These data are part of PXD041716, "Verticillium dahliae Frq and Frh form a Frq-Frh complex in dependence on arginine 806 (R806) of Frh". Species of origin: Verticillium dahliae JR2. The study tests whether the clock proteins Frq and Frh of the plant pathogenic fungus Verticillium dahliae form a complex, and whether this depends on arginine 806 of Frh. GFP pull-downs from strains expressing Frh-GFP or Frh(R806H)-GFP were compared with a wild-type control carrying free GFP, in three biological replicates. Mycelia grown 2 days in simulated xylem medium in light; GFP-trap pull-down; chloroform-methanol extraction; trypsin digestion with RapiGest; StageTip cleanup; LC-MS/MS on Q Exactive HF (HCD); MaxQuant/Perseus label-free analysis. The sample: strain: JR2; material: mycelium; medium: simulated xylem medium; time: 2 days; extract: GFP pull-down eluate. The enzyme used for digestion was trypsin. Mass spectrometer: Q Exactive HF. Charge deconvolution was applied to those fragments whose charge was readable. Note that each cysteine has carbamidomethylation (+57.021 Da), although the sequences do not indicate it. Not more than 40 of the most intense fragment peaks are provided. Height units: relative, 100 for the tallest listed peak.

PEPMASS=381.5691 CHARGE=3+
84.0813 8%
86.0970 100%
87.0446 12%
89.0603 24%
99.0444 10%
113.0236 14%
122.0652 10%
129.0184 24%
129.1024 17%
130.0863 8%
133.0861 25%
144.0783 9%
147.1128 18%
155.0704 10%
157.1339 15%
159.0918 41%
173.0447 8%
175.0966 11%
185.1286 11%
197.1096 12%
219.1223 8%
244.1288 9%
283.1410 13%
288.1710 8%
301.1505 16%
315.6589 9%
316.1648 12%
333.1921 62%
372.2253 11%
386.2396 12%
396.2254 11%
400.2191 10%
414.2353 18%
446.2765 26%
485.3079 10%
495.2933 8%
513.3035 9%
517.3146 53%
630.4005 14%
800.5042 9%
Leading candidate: VSGVGLLALWK
P(correct): 99%
Elemental formula: C55H91N13O13
Theoretical neutral mass: 1141.6859 Da
Cleavages seen: 8 of 10
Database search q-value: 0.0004
Peak labels: 147.11 = y1+ | 333.19 = y2+ | 446.28 = y3+ | 517.31 = y4+ | 630.40 = y5+ | 800.50 = y7+ | 244.13 = b3+ | 400.22 = b5+ | 513.30 = b6+ | 129.10 = y1-H2O+ | 130.09 = y1-NH3+ | 316.16 = y2-NH3+ | 495.29 = b6-H2O+ | 372.23 = a5+ | 485.31 = a6+ | 157.13 = LA-CO internal | 185.13 = LA internal | 301.15 = SGVG internal | 84.08 = imm. K-NH3 | 86.10 = imm. L/I | 159.09 = imm. W